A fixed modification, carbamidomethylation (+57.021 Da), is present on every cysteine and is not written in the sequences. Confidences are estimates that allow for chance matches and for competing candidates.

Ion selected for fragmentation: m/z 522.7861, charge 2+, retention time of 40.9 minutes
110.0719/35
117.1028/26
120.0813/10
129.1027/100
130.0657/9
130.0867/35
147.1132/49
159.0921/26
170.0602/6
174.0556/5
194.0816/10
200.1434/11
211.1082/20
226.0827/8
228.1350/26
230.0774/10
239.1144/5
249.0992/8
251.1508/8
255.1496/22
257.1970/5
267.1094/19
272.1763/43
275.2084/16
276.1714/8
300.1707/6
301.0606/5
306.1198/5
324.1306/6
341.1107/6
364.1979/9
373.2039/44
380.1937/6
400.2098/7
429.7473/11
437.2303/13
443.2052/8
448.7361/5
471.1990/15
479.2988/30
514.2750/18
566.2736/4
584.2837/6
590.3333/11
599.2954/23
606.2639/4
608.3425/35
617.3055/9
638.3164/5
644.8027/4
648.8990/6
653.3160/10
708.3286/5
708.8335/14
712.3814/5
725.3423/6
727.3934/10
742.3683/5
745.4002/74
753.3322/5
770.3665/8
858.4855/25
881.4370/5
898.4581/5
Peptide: WLHEGFKK
Certainty: 99%
Chemical formula: C51H73N13O11
Theoretical neutral mass: 1043.5553 Da
Explained intensity: 71%
Bond coverage: 6 of 7
Order not shown by the fragments: G5-F6
Peaks accounted for:
110.0719 immonium H
120.0813 immonium F
129.1027 y(1)-H2O
130.0867 y(1)-NH3
147.1132 y(1)
159.0921 immonium W
239.1144 int(HE-CO)
249.0992 int(HE-H2O)
251.1508 int(LH)
257.1970 y(2)-H2O
267.1094 int(HE)
272.1763 a(2)
275.2084 y(2)
276.1714 int(FK)
300.1707 b(2)
306.1198 int(HEG-H2O)
324.1306 int(HEG)
364.1979 y(6)-H2O 2+
373.2039 y(6) 2+
380.1937 int(LHE)
429.7473 y(7) 2+
437.2303 b(3)
471.1990 int(HEGF)
479.2988 y(4)
514.2750 parent-NH3 2+
566.2736 b(4)
590.3333 y(5)-H2O
608.3425 y(5)
727.3934 y(6)-H2O
742.3683 a(6)
745.4002 y(6)
770.3665 b(6)
858.4855 y(7)
881.4370 b(7)-NH3
898.4581 b(7)

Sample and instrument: The biological material was derived from Homo sapiens. Fragmentation mode: HCD.